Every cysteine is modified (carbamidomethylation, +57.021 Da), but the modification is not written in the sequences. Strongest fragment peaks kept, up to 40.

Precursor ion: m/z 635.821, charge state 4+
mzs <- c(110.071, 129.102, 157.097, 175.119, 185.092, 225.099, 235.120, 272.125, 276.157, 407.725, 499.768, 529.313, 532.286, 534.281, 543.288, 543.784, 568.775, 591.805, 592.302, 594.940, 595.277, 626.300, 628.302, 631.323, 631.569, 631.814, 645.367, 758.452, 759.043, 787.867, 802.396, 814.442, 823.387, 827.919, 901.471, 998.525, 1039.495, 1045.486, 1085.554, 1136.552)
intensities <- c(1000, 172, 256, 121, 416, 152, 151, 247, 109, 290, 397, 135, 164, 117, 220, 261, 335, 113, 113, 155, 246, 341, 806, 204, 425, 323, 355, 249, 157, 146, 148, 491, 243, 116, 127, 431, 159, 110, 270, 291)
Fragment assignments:
y1+: 175.119
y4+: 532.286
y5+: 645.367
y6+: 758.452
y19+++: 759.043
b13++: 787.867
b14++: 823.387
b15+++: 594.940
precursor-H2O++++: 631.323
precursor-NH3++++: 631.569
Imm-H: 110.071
b15+++ 13C: 595.277
precursor-NH3++++ 13C: 631.814
Match: HKENLQHTQAEEEAHLLTQQR (fairly high, 90%)
PTMs: none; Calculated mass: 2539.2528 Da; Intensity explained: 36%; Backbone bonds with an ion: 7 of 20; From protein: Serine/threonine-protein kinase TAO3 (Taok3, Q8BYC6); Position in protein: 585-605; Taxon: Mus musculus
Probably co-isolated: SPSPSPTSPGSLR (2+), giving b2+ 185.092, b3+ 272.125, y5+ 529.313, y8+ 814.442, y9+ 901.471, y10+ 998.525, y11+ 1085.554

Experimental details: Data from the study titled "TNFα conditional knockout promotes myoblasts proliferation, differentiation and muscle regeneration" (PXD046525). Sampled organism(s): Mus musculus. The sample: material: primary myoblasts; genotype: floxed control (Tnf flox); time: 2 days differentiation; extract: cytoplasmic protein fraction. Peptides were produced with trypsin as the protease. Instrument used: Orbitrap Exploris 480. Fragmentation used: HCD.